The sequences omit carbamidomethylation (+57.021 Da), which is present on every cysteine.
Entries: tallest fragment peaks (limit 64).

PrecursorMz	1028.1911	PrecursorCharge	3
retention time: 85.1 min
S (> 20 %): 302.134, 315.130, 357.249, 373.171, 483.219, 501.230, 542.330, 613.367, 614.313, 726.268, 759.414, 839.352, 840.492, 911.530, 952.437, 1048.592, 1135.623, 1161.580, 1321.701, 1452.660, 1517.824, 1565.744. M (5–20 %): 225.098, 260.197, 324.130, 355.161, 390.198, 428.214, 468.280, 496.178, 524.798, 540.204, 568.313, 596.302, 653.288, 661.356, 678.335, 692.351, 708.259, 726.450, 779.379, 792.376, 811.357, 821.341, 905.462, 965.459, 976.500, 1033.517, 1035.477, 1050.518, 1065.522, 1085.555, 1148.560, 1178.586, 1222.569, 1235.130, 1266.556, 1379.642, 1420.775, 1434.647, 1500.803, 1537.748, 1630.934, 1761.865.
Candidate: SVDAQIIGEHGDTELPVWSHANIAGQPLK
Match confidence: 99%
Modified residues: none | Calculated monoisotopic mass: 3081.5520 Da | Precursor error: -0.2 ppm | From protein: L-lactate dehydrogenase 1 (ldh1, P65255) | Position in protein: 170-198 | Organism: Staphylococcus aureus | Neutral mass: 3081.551 Da
Assigned peaks: y3 (357.249); y14 (1517.824); y9 (911.530); b3 (302.134); y11 (1135.623); b15 (1565.744); y10 (1048.592); y8 (840.492); y12 (1321.701); int DAQ (315.130); b5 (501.230); y6 (613.367); b14 (1452.660); b4 (373.171); b6 (614.313); b5-H2O (483.219); y5 (542.330); y14++ (759.414); b6-H2O (596.302); y22++ (1178.586); y10++ (524.798); b10 (1050.518); y2 (260.197); int DAQI (428.214); y20++ (1085.555); b17 (1761.865); y7 (726.450); y23++ (1235.130); b12 (1222.569); b4-H2O (355.161); y13 (1420.775); y12++ (661.356); b14-H2O (1434.647); a15 (1537.748); y4-NH3 (468.280); int SH (225.098); int PVWSHA (678.335); y14-NH3 (1500.803); int GEH (324.130); y11++ (568.313)

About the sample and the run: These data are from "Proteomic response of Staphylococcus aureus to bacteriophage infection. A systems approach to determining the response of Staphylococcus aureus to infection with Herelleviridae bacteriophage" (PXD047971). The origin of the sample is Staphylococcus aureus. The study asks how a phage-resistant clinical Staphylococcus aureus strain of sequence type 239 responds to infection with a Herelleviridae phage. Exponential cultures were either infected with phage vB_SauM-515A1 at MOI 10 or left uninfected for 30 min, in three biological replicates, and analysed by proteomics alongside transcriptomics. The sample: strain: SA191REV (sequence type 239); material: cells; medium: LB. Digestion was done with trypsin. Acquisition instrument: Q Exactive HF.